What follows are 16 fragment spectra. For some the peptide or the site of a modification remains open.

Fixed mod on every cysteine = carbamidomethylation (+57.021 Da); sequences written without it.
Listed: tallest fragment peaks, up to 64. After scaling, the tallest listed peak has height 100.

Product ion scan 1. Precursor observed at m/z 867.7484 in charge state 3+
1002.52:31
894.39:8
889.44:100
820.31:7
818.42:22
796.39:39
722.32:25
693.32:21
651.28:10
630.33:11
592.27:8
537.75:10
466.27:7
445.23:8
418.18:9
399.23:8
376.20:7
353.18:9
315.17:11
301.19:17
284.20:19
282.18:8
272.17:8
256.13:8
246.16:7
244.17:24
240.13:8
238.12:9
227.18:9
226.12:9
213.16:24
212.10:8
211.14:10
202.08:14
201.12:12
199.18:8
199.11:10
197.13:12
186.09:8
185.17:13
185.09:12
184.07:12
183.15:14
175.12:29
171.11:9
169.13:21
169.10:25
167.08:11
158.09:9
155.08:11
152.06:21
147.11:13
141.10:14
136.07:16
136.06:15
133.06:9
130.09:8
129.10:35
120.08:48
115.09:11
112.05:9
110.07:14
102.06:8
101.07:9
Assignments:
y1 +R	175.12
y3 +SN	376.20
y5 +SE	592.27
y6 +T	693.32
y8 +PV	889.44
y8^2+	445.23
y9 +L	1002.52
b9	820.31
y1-NH3	158.09
b8-H3PO4	651.28
b9-H3PO4	722.32
b13-H3PO4^2+	537.75
internal-APS-H2O	238.12
internal-AAP	240.13
internal-APS	256.13
internal-PAI	282.18
internal-ISN	315.17
internal-APSP	353.18
imm E	102.06
imm H	110.07
Call: GS[+79.9663]HATSGAAPSPAISNILPVTSESNR (confidence 50%); or GSHAT[+79.9663]SGAAPSPAISNILPVTSESNR (confidence 20%); or GSHATS[+79.9663]GAAPSPAISNILPVTSESNR (confidence 15%)
Precursor neutral mass: 2600.223 Da

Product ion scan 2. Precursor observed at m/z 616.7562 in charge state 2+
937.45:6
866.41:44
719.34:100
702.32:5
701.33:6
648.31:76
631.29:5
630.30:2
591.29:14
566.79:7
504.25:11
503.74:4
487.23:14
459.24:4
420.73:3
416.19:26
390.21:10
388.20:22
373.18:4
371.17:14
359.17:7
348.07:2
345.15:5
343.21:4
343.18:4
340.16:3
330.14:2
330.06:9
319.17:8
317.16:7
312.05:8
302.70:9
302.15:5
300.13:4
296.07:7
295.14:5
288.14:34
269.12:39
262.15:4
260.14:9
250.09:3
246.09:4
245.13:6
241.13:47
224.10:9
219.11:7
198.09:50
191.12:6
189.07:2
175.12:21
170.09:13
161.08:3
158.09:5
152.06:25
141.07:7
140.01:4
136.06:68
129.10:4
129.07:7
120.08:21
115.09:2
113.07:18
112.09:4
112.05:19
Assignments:
y1 +R	175.12
y2 +S	262.15
y3 +G	319.17
y4 +A	390.21
y5 +N	504.25
y6 +S	591.29
y7 +G	648.31
y8 +A	719.34
y9 +F	866.41
y10 +A	937.45
b2 +AG	129.07
b3 +S[+79.9663]	296.07
y1-NH3	158.09
y3-NH3	302.15
y4-NH3	373.18
y7-H2O	630.30
y8-H2O	701.33
y8-NH3	702.32
y11-H3PO4^2+	503.74
b3-H3PO4	198.09
b4-H3PO4	269.12
b5-H3PO4	416.19
b6-H3PO4	487.23
b8-H3PO4	631.29
internal-AF-CO	191.12
internal-AF	219.11
internal-AGSN	330.14
imm R-NH3	112.09
imm F	120.08
Call: AGS[+79.9663]AFAGSNAGSR (confidence 99%)
Modified residues: phosphorylation on S3; Formula: C46H74N17O21P; Mass error: -0.4 ppm; Bonds covered: 11 of 12; Precursor neutral mass: 1231.498 Da

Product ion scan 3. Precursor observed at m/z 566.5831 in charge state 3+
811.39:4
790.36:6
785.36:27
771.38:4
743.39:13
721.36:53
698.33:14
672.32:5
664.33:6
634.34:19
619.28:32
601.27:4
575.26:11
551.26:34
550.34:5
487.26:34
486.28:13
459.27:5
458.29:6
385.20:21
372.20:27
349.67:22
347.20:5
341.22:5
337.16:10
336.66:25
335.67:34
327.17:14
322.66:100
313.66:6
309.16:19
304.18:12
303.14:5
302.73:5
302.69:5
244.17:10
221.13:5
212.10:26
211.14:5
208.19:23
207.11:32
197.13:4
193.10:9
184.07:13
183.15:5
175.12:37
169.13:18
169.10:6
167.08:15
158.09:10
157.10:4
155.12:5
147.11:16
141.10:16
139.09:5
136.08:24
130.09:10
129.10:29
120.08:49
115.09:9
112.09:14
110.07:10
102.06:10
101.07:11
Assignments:
y1 +R	175.12
y3 +TA	347.20
y5 +GM[+15.9949]	551.26
y6 +F	698.33
y6^2+	349.67
y7 +S	785.36
y1-NH3	158.09
y5-CH4SO	487.26
y6-CH4SO	634.34
y7-CH4SO	721.36
b2-NH3	303.14
b5-H3PO4	619.28
imm E	102.06
imm R-NH3	112.09
imm F	120.08
imm Y	136.08
Call: YRETS[+79.9663]PVSFGM[+15.9949]TAR (confidence 75%); or YRET[+79.9663]SPVSFGM[+15.9949]TAR (confidence 15%)
Precursor neutral mass: 1696.727 Da

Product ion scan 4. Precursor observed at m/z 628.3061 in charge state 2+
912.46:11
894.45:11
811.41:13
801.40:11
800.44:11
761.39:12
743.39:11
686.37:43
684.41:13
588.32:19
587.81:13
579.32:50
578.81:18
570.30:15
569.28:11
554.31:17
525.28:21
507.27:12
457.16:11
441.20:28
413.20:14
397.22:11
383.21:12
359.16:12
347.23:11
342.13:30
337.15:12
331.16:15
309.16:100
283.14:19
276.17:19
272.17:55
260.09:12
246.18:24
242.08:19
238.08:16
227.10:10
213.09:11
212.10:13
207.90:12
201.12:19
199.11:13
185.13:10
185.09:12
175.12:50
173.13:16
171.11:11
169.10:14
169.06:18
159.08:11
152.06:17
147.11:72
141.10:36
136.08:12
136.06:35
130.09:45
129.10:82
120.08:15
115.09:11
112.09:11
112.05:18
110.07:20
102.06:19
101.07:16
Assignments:
y1 +K	147.11
y2 +V	246.18
y3 +T	347.23
y1-H2O	129.10
y1-NH3	130.09
b6-H3PO4	569.28
b8-H3PO4	811.41
b9-H3PO4	912.46
p-H3PO4^2+	579.32
imm Q	101.07
imm E	102.06
imm R-NH3	112.09
Call: RGSQS[+79.9663]ALETVK (confidence 50%); or RGS[+79.9663]QSALETVK (confidence 35%)
Precursor neutral mass: 1254.598 Da

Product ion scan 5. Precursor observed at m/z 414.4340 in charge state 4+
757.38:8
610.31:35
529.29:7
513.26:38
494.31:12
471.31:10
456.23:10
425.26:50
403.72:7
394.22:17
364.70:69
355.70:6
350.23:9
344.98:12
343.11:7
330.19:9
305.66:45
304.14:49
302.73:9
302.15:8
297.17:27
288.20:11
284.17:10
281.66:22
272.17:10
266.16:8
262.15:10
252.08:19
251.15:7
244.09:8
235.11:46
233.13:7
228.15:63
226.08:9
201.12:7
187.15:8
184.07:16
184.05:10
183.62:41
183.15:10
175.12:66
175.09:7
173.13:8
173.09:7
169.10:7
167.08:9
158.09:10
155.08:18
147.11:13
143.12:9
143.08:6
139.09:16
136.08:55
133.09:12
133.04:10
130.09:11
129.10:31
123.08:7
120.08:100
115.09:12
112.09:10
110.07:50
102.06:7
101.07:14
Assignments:
y1 +R	175.12
y2 +S	262.15
y4 +GH	456.23
y5 +G	513.26
y6 +P	610.31
y6^2+	305.66
y7 +F	757.38
b2 +RA	228.15
y1-NH3	158.09
b3-H3PO4	297.17
b4-H3PO4	394.22
internal-PG	155.08
internal-QD	244.09
internal-FPG	302.15
imm Q	101.07
imm H	110.07
imm R-NH3	112.09
imm F	120.08
imm Y	136.08
Call: RAS[+79.9663]PYQDFPGGHSR (confidence 98%)
Modified residues: phosphorylation on S3; Formula: C68H100N23O24P; Mass error: +1.2 ppm; Bonds covered: 7 of 13; Precursor neutral mass: 1653.707 Da

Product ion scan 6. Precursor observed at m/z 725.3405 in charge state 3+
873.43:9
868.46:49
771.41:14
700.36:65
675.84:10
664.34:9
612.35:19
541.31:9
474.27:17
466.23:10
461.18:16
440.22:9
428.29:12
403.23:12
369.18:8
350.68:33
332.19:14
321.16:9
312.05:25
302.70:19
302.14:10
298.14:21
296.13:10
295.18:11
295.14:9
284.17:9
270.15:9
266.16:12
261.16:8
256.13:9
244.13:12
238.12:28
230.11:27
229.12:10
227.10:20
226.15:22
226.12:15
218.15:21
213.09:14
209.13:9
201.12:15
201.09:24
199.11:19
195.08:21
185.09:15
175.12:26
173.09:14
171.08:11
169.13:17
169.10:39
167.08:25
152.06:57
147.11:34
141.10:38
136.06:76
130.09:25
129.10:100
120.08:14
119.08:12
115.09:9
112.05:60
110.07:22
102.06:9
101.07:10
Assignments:
y1 +K	147.11
y3 +GG	261.16
y4 +A	332.19
y5 +A	403.23
y6 +A	474.27
y8 +PE	700.36
y8^2+	350.68
y9 +A	771.41
y10 +P	868.46
b2 +AE	201.09
b3 +T	302.14
y1-H2O	129.10
y1-NH3	130.09
y3-NH3	244.13
b7-H3PO4	664.34
a2	173.09
internal-PAS-H2O	238.12
internal-PAS	256.13
internal-TPA	270.15
internal-APE	298.14
internal-APEA	369.18
internal-PEAAA	440.22
internal-PS[+79.9663]PV	461.18
internal-PAPEA	466.23
imm E	102.06
Call: AETPS[+79.9663]PVSTPASTPAPEAAAGGK (confidence 50%); or AETPSPVSTPAST[+79.9663]PAPEAAAGGK (confidence 15%); or AETPSPVST[+79.9663]PASTPAPEAAAGGK (confidence 15%); or AETPSPVSTPAS[+79.9663]TPAPEAAAGGK (confidence 10%)
Precursor neutral mass: 2173.000 Da

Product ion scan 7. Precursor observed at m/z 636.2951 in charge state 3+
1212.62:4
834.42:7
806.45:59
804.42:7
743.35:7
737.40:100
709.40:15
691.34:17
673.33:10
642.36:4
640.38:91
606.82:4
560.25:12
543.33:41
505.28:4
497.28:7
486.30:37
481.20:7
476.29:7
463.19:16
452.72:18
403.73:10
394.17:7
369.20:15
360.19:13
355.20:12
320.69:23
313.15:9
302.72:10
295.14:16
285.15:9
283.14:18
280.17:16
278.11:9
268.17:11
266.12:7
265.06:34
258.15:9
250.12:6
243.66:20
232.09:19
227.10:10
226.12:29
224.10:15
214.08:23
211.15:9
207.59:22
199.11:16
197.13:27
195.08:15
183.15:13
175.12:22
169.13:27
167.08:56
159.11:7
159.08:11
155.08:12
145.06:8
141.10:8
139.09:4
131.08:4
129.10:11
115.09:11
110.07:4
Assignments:
y1 +R	175.12
y4 +PLT	486.30
y4^2+	243.66
y5 +G	543.33
y6 +P	640.38
y6^2+	320.69
y8^2+ +PS[+79.9663]	452.72
y7-H3PO4	709.40
y7-H3PO4^2+	355.20
y8-H3PO4	806.45
y8-H3PO4^2+	403.73
b3-H2O	266.12
b4-H2O	394.17
b5-H2O	481.20
b7-H2O	691.34
b8-H2O	804.42
a2	159.08
internal-GPL	268.17
internal-GPQ	283.14
internal-PQS-H2O	295.14
internal-PQS	313.15
Call: EGPQSPLLT[+79.9663]PS[+79.9663]PGPLTR (confidence 45%); or EGPQS[+79.9663]PLLTPS[+79.9663]PGPLTR (confidence 45%)
Precursor neutral mass: 1905.863 Da

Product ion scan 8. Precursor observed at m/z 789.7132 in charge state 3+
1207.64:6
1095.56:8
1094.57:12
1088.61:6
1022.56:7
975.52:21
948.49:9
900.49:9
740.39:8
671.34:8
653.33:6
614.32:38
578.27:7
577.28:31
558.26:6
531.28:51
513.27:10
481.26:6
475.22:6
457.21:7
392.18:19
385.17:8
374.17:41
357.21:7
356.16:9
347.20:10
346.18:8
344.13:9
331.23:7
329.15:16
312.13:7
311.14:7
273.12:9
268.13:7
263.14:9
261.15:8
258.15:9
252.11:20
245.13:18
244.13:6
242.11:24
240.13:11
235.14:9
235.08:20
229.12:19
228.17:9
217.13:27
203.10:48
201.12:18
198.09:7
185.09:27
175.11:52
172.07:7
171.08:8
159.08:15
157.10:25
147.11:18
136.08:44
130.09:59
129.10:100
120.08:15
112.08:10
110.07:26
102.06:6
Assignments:
y1 +K	147.11
y3 +AE	347.20
y5 +PS	531.28
b2 +TT	203.10
b4 +GN	374.17
y1-H2O	129.10
y1-NH3	130.09
y2-H2O	258.15
y5-H2O	513.27
y6-H3PO4	614.32
y9-H3PO4	900.49
y12-H3PO4	1207.64
b2-H2O	185.09
b3-H2O	242.11
b4-H2O	356.16
a2	175.11
internal-TG	159.08
internal-GN	172.07
internal-PF-CO	217.13
internal-PF	245.13
internal-TGN	273.12
internal-PSAE	385.17
internal-PFET	475.22
imm E	102.06
imm H	110.07
imm F	120.08
Call: TTGNPFETTLIGHSAKT[+79.9663]PSAEK (confidence 85%)
Modified residues: phosphorylation on T17; Formula: C99H160N27O38P; Mass error: +0.9 ppm; Bonds covered: 5 of 21; Precursor neutral mass: 2366.118 Da

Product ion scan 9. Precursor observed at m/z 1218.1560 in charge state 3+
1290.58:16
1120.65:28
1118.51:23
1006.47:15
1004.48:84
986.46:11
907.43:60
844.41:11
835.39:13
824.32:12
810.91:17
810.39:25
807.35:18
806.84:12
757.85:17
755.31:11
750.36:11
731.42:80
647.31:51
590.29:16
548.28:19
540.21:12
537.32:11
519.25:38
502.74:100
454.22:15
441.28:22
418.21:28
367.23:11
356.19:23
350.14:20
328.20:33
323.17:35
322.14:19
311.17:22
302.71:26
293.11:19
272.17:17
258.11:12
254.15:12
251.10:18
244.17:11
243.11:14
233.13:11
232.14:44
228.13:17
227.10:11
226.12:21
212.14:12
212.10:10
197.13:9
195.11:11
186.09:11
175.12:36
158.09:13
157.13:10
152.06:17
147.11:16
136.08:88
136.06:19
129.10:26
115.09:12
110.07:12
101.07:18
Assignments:
y1 +R	175.12
y2 +G	232.14
y4 +GE	418.21
y5 +T	519.25
y6 +A	590.29
y7 +G	647.31
y8 +Y	810.39
y9 +P	907.43
y9^2+	454.22
y10 +P	1004.48
y10^2+	502.74
y11 +N	1118.51
y13 +GD	1290.58
b5	540.21
y1-NH3	158.09
y10-H2O	986.46
b8-H3PO4	824.32
internal-NA	186.09
internal-PP	195.11
internal-NP	212.10
internal-VQ	228.13
internal-QE	258.11
internal-YE	293.11
internal-ADY	350.14
imm Q	101.07
imm H	110.07
imm Y	136.08
Call: TGEHDTNS[+79.9663]TVQELDYENADYGDNPPYGATGEGR (confidence 40%); or TGEHDTNST[+79.9663]VQELDYENADYGDNPPYGATGEGR (confidence 35%); or TGEHDT[+79.9663]NSTVQELDYENADYGDNPPYGATGEGR (confidence 10%)
Precursor neutral mass: 3651.446 Da

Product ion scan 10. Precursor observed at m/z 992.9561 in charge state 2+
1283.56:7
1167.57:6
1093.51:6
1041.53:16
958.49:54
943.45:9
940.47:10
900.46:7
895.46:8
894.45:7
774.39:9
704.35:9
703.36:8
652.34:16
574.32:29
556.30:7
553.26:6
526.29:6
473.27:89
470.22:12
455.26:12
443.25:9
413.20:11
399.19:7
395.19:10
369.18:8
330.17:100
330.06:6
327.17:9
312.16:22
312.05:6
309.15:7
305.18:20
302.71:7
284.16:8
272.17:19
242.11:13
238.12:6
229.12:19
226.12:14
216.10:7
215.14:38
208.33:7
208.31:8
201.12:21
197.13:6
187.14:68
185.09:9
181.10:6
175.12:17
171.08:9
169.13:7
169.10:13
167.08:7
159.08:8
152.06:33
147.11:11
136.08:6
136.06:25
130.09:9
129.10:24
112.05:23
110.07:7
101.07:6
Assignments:
y1 +K	147.11
y3 +GT	305.18
y5 +PA	473.27
y6 +T	574.32
y7 +E	703.36
y8 +A	774.39
y10 +PS	958.49
y13 +GST[+79.9663]	1283.56
b2 +TI	215.14
b3 +D	330.17
b4 +L	443.25
y1-H2O	129.10
y1-NH3	130.09
y5-H2O	455.26
y6-H2O	556.30
y10-H2O	940.47
y11-H3PO4	1041.53
b2-H2O	197.13
b3-H2O	312.16
b5-H2O	526.29
a2	187.14
internal-SA	159.08
internal-PS-H2O	167.08
internal-PA	169.10
internal-PS	185.09
internal-ID-CO	201.12
internal-SAG	216.10
internal-PAG	226.12
internal-ID	229.12
internal-TPAG	327.17
internal-AETP	399.19
Call: TIDLTSAGST[+79.9663]PSAETPAGTK (confidence 90%); or TIDLTSAGS[+79.9663]TPSAETPAGTK (confidence 5%)
Modified residues: phosphorylation on T10; Formula: C79H134N21O36P; Mass error: -3.1 ppm; Bonds covered: 11 of 19; Precursor neutral mass: 1983.898 Da

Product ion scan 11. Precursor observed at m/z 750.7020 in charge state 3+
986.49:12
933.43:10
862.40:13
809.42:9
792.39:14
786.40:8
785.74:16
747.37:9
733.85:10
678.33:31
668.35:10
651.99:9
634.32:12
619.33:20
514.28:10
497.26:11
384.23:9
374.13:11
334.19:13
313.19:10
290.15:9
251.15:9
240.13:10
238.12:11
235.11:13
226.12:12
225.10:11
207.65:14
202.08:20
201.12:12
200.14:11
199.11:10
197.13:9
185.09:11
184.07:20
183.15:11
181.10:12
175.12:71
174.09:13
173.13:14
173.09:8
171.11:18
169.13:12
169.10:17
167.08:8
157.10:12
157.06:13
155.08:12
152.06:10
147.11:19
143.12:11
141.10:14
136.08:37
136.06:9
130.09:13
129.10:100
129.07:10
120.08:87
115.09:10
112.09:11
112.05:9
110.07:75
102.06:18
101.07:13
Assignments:
y1 +R	175.12
y4 +QGH	497.26
y5 +H	634.32
y7 +SA	792.39
y13^2+	678.33
b2 +IG	171.11
a2	143.12
internal-PVH	334.19
imm Q	101.07
imm H	110.07
imm R-NH3	112.09
Call: IGLPVHPT[+79.9663]PPSGPQSAHQGHR (confidence 90%)
Modified residues: phosphorylation on T8; Formula: C95H149N32O30P; Mass error: -0.6 ppm; Bonds covered: 6 of 20; Precursor neutral mass: 2249.084 Da

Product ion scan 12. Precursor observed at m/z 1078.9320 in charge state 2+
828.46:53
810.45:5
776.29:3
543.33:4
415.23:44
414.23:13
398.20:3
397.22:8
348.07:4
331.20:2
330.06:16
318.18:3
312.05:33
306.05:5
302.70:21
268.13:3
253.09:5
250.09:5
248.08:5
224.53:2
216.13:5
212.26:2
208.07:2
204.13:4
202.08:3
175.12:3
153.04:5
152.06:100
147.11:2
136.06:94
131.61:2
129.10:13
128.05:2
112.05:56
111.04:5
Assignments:
y1 +K	147.11
y2 +G	204.13
y3 +N	318.18
y4 +P	415.23
y5 +K	543.33
y8 +PTS	828.46
b2 +NS	202.08
y1-H2O	129.10
y4-H2O	397.22
y4-NH3	398.20
y8-H2O	810.45
internal-PTSK	414.23
Call: NSS[+79.9663]STGNS[+79.9663]DYGVPTSKPNGK (confidence 20%); or NSSS[+79.9663]TGNS[+79.9663]DYGVPTSKPNGK (confidence 15%); or NSSSTGNS[+79.9663]DY[+79.9663]GVPTSKPNGK (confidence 10%); or NSS[+79.9663]S[+79.9663]TGNSDYGVPTSKPNGK (confidence 5%)
Precursor neutral mass: 2155.849 Da

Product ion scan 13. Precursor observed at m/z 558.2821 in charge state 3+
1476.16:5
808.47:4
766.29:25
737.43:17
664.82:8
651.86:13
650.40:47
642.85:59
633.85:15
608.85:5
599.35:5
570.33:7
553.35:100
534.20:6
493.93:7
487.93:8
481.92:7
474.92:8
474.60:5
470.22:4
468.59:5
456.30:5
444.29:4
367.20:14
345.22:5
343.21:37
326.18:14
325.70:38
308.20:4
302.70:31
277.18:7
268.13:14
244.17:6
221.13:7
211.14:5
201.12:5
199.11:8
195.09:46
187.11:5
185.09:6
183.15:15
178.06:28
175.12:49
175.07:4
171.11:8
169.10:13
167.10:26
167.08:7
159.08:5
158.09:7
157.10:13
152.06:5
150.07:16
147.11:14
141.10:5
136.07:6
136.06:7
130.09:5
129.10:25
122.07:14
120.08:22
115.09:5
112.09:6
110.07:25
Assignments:
y1 +R	175.12
y3 +PA	343.21
y4 +L	456.30
y5 +P	553.35
y5^2+	277.18
y6 +P	650.40
y6^2+	325.70
y7 +S	737.43
y8 +A	808.47
b2 +TP	199.11
b7	766.29
y1-NH3	158.09
y3-NH3	326.18
b3-H3PO4	268.13
b4-H3PO4	367.20
b5-H2O	534.20
a2	171.11
internal-PA-CO	141.10
internal-SP-CO	157.10
internal-AS	159.08
internal-SP-H2O	167.08
internal-PA	169.10
internal-PL-CO	183.15
internal-SP	185.09
internal-VS	187.11
internal-PL	211.14
internal-PPL	308.20
imm R-NH3	112.09
Call: TPS[+79.9663]VSVDVASPPLPAR (confidence 70%); or TPSVS[+79.9663]VDVASPPLPAR (confidence 15%); or T[+79.9663]PSVSVDVASPPLPAR (confidence 15%)
Precursor neutral mass: 1671.824 Da

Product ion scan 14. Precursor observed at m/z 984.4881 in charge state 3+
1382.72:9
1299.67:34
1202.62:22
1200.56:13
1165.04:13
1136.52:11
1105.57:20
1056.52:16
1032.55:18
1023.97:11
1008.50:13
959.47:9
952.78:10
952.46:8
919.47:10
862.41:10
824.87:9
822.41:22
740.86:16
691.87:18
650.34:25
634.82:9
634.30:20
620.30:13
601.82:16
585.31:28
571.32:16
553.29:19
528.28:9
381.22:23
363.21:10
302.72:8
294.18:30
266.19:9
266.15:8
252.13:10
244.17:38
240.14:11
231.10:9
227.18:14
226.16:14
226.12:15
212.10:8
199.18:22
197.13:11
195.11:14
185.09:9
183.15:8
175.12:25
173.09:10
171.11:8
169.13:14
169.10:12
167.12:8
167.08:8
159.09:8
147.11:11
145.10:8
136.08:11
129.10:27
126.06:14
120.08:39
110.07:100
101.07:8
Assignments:
y1 +K	147.11
y2 +P	244.17
y3 +H	381.22
y9	1008.50
y10 +P	1105.57
y11 +P	1202.62
y11^2+	601.82
y12 +P	1299.67
y12^2+	650.34
b2 +AT	173.09
b6	553.29
y1-H2O	129.10
y2-H2O	226.16
b3-H2O	252.13
a2	145.10
internal-GPA	226.12
internal-PPV	294.18
internal-PPVSF	528.28
imm H	110.07
imm F	120.08
Call: ATPPVSFGPAS[+79.9663]PLHVNPPPPSTDNIHPK (confidence 65%); or ATPPVS[+79.9663]FGPASPLHVNPPPPSTDNIHPK (confidence 15%); or AT[+79.9663]PPVSFGPASPLHVNPPPPSTDNIHPK (confidence 5%)
Precursor neutral mass: 2950.442 Da

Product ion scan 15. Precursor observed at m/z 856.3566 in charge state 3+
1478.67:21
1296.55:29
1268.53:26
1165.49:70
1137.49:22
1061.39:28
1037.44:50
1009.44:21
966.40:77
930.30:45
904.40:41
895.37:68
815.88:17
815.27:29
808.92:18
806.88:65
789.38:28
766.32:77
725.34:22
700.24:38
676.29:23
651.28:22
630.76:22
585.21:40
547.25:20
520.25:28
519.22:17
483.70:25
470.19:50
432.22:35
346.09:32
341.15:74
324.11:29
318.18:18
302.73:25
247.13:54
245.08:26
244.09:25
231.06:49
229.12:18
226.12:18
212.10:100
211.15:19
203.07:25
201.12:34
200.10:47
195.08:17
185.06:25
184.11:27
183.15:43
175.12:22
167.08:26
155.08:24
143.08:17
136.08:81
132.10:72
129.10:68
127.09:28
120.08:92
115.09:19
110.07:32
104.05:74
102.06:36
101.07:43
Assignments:
y1 +L	132.10
y2 +D	247.13
y9	1061.39
b4	520.25
b6 +MD	766.32
b7 +E	895.37
b8 +A	966.40
b8^2+	483.70
b9 +A	1037.44
b9^2+	519.22
b10 +Q	1165.49
y2-H2O	229.12
a9	1009.44
a10	1137.49
internal-PNE	341.15
internal-DDD	346.09
internal-PNEE	470.19
internal-PNEEDD	700.24
imm Q	101.07
imm E	102.06
imm M	104.05
imm Y	136.08
Call: YRAEMDEAAQMPLPNEEDDDDL (confidence 99%)
Modified residues: none; Formula: C105H159N27O44S2; Mass error: +0.2 ppm; Bonds covered: 9 of 21; Precursor neutral mass: 2566.048 Da

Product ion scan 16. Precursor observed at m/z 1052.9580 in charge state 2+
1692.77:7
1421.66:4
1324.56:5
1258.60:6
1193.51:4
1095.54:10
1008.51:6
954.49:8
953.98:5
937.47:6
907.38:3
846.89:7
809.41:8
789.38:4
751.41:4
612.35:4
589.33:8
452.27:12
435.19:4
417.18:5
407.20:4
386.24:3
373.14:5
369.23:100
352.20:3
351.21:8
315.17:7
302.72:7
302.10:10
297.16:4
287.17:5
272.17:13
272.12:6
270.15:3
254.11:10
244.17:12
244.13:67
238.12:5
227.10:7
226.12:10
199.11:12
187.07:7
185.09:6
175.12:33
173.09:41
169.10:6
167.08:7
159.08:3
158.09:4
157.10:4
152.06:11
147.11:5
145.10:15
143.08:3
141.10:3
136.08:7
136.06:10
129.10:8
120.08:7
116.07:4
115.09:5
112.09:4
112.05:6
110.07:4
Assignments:
y1 +R	175.12
y2 +P	272.17
y3 +P	369.23
y7	907.38
y10 +SAQ	1193.51
b2 +TA	173.09
b3 +A	244.13
b4 +A	315.17
y1-NH3	158.09
y3-H2O	351.21
y3-NH3	352.20
y4-H3PO4	452.27
y5-H3PO4	589.33
y7-H3PO4	809.41
y9-H3PO4	1008.51
y10-H3PO4	1095.54
y11-H3PO4	1258.60
y12-H3PO4	1421.66
y15-H3PO4	1692.77
y15-H3PO4^2+	846.89
b3-H2O	226.12
b4-H2O	297.16
a2	145.10
a4	287.17
internal-AA-CO	115.09
internal-AP-CO	141.10
internal-AA	143.08
internal-PS-CO	157.10
internal-SA	159.08
internal-PS-H2O	167.08
internal-AP	169.10
internal-PS	185.09
internal-PSS-H2O	254.11
internal-PSS	272.12
imm H	110.07
imm R-NH3	112.09
imm Y	136.08
Call: TAAAPSSYYSAQGYHT[+79.9663]PPR (confidence 99%)
Modified residues: phosphorylation on T16; Formula: C90H130N25O32P; Mass error: -1.8 ppm; Bonds covered: 8 of 18; Precursor neutral mass: 2103.901 Da

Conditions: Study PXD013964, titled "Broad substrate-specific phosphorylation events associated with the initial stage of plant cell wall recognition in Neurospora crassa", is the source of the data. Species of origin: Neurospora crassa. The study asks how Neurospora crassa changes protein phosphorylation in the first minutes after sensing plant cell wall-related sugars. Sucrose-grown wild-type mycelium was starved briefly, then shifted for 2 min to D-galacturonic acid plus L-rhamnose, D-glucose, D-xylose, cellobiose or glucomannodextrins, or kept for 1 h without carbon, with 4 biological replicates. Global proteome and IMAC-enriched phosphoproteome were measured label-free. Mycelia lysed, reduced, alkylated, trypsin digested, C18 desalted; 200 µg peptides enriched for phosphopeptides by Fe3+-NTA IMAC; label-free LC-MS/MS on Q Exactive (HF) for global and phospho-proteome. The digesting enzyme was trypsin.